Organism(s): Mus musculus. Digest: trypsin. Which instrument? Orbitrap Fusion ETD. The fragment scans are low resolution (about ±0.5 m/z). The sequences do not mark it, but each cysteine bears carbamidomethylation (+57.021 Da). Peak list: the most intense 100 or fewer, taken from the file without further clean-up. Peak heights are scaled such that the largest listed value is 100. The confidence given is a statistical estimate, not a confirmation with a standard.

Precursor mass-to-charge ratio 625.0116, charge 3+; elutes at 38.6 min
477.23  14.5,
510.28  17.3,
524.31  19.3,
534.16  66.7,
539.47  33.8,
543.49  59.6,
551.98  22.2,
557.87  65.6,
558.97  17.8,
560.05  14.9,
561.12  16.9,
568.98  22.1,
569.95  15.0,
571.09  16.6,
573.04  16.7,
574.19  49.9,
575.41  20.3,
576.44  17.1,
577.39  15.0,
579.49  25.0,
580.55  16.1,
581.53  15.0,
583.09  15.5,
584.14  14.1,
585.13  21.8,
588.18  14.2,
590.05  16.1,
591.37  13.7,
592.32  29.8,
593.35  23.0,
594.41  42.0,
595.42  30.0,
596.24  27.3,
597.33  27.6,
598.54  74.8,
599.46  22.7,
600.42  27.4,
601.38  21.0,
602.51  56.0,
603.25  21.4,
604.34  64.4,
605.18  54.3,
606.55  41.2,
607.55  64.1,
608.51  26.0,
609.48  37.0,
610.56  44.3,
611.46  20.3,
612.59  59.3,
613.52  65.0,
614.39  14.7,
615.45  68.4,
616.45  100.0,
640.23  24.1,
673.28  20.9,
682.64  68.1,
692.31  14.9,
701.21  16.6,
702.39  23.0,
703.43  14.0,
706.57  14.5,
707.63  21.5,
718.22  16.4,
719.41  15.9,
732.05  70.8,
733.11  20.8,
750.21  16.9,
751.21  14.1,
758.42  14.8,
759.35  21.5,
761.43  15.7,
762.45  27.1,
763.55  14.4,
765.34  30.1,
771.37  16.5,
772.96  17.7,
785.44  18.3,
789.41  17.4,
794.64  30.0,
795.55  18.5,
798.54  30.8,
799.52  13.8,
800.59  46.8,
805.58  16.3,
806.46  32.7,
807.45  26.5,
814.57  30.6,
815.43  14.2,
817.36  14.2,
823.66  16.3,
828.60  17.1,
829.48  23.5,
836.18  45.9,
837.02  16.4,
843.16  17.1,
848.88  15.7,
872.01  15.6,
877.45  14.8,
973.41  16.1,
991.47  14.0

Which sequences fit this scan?
TTAHVSREPSTVFISLK (0.99)

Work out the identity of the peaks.
510.28,b5
534.16,b10²⁺ or y14³⁺
557.87,y15³⁺
597.33,b6
607.55,y5
608.51,y5 isotope
682.64,y12²⁺
706.57,y6
707.63,b13²⁺
732.05,y13²⁺
800.59,y14²⁺
836.18,y15²⁺
991.47,y9

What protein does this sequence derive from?
Protein HEG homolog 1 (Heg1, E9Q7X6), residues 1069 to 1085.